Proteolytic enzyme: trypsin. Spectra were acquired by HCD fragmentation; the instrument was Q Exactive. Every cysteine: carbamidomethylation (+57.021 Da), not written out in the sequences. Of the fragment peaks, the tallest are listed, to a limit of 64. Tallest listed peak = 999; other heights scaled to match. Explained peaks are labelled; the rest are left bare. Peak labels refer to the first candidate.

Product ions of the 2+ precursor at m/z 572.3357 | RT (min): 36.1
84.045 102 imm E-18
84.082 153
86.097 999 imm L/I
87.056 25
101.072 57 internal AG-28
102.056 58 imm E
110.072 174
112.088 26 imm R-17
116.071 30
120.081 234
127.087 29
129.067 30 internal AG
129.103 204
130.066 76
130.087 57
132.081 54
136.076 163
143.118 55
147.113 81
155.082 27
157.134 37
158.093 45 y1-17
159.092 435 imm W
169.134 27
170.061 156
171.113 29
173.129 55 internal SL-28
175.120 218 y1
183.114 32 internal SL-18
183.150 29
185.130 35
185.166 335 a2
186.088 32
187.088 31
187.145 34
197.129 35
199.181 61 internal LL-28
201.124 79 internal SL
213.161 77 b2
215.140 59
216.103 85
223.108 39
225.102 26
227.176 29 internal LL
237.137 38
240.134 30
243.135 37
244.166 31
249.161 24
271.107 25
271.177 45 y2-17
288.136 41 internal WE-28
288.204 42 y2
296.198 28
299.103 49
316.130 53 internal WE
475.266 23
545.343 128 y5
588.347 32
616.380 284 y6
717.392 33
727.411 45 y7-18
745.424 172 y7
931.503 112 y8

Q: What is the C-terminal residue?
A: Arginine (R)

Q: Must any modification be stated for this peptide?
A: None to report.

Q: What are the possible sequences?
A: LVWEAGSLLR - high

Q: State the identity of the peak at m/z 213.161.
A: m/z 213.161, ion b2, the first 2 residues (LV), charge 1+.

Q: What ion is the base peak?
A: That peak, m/z 86.097, is imm L/I: the immonium ion of leucine or isoleucine.